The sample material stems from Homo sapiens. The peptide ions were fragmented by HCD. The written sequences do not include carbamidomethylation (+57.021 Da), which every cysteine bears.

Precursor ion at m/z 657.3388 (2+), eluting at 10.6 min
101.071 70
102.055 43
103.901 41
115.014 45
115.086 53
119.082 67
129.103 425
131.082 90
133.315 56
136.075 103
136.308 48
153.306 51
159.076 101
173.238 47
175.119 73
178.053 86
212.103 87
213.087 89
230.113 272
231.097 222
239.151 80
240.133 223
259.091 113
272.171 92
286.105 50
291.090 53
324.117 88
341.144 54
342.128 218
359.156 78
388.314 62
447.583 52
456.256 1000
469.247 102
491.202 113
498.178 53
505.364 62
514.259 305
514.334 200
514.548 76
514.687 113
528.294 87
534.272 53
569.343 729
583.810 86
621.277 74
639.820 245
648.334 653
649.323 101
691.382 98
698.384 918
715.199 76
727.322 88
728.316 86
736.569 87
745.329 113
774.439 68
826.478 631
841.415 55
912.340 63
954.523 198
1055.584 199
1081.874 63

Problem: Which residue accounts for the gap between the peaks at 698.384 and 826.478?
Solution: The gap equals 128.094 and corresponds to lysine (K), which has a residue mass of 128.095.

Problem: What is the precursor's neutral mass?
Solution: 1312.663 Da, where the mass equals 2 times (m/z − 1.00728).

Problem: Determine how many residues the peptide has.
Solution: The peptide is 11 residues long.

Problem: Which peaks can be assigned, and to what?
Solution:
mz,ion
175.119,y(1)+ +R
272.171,y(2)+ +P
456.256,y(4)+ +PS
569.343,y(5)+ +L
698.384,y(6)+ +E
826.478,y(7)+ +K
954.523,y(8)+ +Q
1055.584,y(9)+ +T
528.294,y(9)++
259.091,b(2)+ +EE
745.329,b(6)+
583.810,y(10)-H2O++
342.128,b(3)-H2O+
727.322,b(6)-H2O+
728.316,b(6)-NH3+
102.055,a(1)+
231.097,a(2)+
648.334,precursor-H2O++
212.103,int. TQ-H2O
230.113,int. TQ
341.144,int. ETQ-H2O
359.156,int. ETQ
101.071,imm Q

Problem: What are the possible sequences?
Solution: EETQKELPSPR, probability 0.99

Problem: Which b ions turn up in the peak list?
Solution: b2 and b6.

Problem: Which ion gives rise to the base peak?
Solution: The signal at m/z 456.256 corresponds to y(4)+, namely the last 4 residues (PSPR), charge 1+.

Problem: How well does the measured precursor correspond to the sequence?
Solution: The expected m/z is 657.3384, making the error +0.6 ppm.